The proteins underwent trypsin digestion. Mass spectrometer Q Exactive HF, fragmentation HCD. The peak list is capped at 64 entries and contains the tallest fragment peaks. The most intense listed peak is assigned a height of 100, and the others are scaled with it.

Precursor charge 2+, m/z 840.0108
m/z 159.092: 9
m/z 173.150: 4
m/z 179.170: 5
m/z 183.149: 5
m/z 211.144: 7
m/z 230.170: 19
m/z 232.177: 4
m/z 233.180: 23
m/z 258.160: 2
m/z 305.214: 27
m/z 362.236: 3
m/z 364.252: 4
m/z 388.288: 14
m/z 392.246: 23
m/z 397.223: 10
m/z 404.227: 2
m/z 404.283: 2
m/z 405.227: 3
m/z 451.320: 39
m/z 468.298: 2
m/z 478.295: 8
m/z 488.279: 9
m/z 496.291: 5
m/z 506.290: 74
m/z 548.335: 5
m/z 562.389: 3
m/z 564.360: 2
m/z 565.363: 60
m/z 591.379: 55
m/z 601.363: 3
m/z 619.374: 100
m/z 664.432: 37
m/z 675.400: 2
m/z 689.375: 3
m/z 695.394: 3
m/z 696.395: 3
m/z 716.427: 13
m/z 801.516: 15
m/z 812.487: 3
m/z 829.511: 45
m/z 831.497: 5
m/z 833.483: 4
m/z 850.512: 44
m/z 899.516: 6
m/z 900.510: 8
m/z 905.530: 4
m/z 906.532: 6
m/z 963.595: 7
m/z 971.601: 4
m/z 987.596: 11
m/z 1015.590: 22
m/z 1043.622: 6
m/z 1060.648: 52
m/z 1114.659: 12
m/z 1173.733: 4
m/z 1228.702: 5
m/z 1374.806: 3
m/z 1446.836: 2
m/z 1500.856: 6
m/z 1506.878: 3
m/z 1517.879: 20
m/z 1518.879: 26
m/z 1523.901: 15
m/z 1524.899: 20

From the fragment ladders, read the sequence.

Precursor m/z 840.0108, charge 2+, neutral mass 1678.007 Da.

The y series goes from the C-terminus, and its starting value is water plus a proton (19.018):
y1 451.320: +432.302 = K(+304.21)
y2 565.363: +114.043 = N
y3 664.432: +99.069 = V
y4 850.512: +186.080 = W
y5 963.595: +113.083 = L/I
y6 1060.648: +97.053 = P
y7 1173.733: +113.085 = L/I
Final y -> MH+: 505.28 = possibly N + S, after taking off the terminal +304.21

b ions: N-terminus first, starting mass one proton (1.007):
b1 392.246: +391.239 = S with the terminal +304.21
b2 506.290: +114.044 = N
b3 619.374: +113.084 = L/I
b4 716.427: +97.053 = P
b5 829.511: +113.084 = L/I
b6 1015.590: +186.079 = W
b7 1114.659: +99.069 = V
b8 1228.702: +114.043 = N
Step from the final b ion to the whole peptide (MH+ - H2O): 432.30 = K(+304.21)

The spectrum matches (+304.21)-SNLPIWVNK(+304.21), whose calculated mass is 1678.006 Da. Caveat: nothing in these steps tells L from I.

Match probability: 0.99
Annotated peaks:
- y1+, 451.32
- y2+, 565.36
- y3+, 664.43
- y4+, 850.51
- y5+, 963.60
- y6+, 1060.65
- y7+, 1173.73
- b1+, 392.25
- b2+, 506.29
- b3+, 619.37
- b4+, 716.43
- b5+, 829.51
- b6+, 1015.59
- b7+, 1114.66
- b8+, 1228.70
- y2-NH3+, 548.34
- y4-NH3+, 833.48
- y6-NH3+, 1043.62
- b2-H2O+, 488.28
- b3-H2O+, 601.36
- b5-NH3+, 812.49
- a1+, 364.25
- a2+, 478.30
- a3+, 591.38
- a5+, 801.52
- a6+, 987.60
- parent-NH3++, 831.50
- internal LP-CO, 183.15
- internal LP, 211.14
- internal PIW, 397.22
- internal PIWV, 496.29
- immonium W, 159.09
- cleaved tag, 305.21